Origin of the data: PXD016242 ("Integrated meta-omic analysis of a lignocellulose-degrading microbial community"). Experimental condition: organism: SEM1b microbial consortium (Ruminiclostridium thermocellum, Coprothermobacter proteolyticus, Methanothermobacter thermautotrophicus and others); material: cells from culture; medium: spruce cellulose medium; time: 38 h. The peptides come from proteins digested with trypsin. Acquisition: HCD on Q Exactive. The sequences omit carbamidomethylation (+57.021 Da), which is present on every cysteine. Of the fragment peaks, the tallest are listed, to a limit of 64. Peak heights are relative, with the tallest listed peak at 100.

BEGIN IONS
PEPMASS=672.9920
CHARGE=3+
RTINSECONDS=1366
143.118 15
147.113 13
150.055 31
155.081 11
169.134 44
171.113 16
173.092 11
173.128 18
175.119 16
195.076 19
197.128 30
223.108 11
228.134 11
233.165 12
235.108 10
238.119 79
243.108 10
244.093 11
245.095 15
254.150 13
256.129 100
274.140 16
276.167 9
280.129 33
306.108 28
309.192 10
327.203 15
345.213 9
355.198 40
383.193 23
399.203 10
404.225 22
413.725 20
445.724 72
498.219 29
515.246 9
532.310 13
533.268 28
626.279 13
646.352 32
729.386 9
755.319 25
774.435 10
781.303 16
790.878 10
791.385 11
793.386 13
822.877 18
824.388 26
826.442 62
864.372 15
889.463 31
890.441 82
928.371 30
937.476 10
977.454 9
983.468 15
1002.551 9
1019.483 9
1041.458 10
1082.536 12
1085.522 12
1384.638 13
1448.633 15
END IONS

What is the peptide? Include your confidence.
- ATTVPVGEDQQ[Deamidated]PM[Oxidation]LEQTR (prob. 0.95)
- ATTVPVGEDQ[Deamidated]QPM[Oxidation]LEQTR (prob. 0.05)

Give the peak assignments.
175.119 [y1] | 276.167 [y2] | 404.225 [y3] | 533.268 [y4] | 646.352 [y5] | 793.386 [y6] | 890.441 [y7] | 445.724 [y7(2+)] | 1019.483 [y8] | 1448.633 [y12] | 822.877 [y14(2+)] | 173.092 [b2] | 274.140 [b3] | 729.386 [y6-CH4SO] | 826.442 [y7-CH4SO] | 413.725 [y7-CH4SO(2+)] | 1384.638 [y12-CH4SO] | 790.878 [y14-CH4SO(2+)] | 155.081 [b2-H2O] | 256.129 [b3-H2O] | 355.198 [b4-H2O] | 254.150 [int. PVG] | 383.193 [int. PVGE] | 498.219 [int. PVGED] | 626.279 [int. PVGEDQ] | 791.385 [y14-CH4SO(2+) isotope]